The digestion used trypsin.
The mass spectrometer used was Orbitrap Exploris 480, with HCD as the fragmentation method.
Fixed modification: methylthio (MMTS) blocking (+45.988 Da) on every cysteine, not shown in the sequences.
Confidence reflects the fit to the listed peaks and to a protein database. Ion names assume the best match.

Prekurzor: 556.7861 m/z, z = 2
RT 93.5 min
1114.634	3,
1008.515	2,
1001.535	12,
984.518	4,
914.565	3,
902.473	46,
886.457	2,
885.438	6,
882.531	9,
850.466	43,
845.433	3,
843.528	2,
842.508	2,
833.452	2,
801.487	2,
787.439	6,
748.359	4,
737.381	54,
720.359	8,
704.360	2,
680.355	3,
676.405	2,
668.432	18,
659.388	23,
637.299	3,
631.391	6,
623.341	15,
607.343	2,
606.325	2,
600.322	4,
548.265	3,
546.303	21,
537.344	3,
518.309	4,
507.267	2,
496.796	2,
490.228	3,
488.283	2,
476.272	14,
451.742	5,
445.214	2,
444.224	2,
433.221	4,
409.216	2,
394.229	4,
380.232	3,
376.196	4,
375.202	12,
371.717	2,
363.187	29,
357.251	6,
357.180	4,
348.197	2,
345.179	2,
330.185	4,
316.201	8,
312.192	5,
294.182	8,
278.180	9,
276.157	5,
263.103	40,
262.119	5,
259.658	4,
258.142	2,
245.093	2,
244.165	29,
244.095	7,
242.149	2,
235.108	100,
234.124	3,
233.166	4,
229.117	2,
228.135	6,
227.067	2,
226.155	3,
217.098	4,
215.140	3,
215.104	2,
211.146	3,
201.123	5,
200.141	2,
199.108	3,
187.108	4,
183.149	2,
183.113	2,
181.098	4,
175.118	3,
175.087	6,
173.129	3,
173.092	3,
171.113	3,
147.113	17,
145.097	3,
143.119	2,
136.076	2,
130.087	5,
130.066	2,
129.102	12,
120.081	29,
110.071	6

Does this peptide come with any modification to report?
The answer is no.

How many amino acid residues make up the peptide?
Length: 9 residues.

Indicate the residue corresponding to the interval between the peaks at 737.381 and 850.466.
The gap equals 113.085 and corresponds to leucine or isoleucine (L/I), which has a residue mass of 113.084.

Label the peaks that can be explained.
imm(F) (120.081), y1-H2O (129.102), y1-NH3 (130.087), y1 (147.113), int(IS-CO) (173.129), int(IS-H2O) (183.113), int(IN-CO) (200.141), int(IS) (201.123), int(IN) (228.135), int(NF-CO) (234.124), a2 (235.108), b2-H2O (245.093), y2-H2O (258.142), int(NF) (262.119), b2 (263.103), y2 (276.157), y3-H2O (345.179), y3 (363.187), int(FIN) (375.202), y4 (476.272), b4 (490.228), y5 (623.341), b5 (637.299), y6-NH3 (720.359), y6 (737.381), y7 (850.466)

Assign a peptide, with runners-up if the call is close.
1. DFINFISEK - near certain, 99%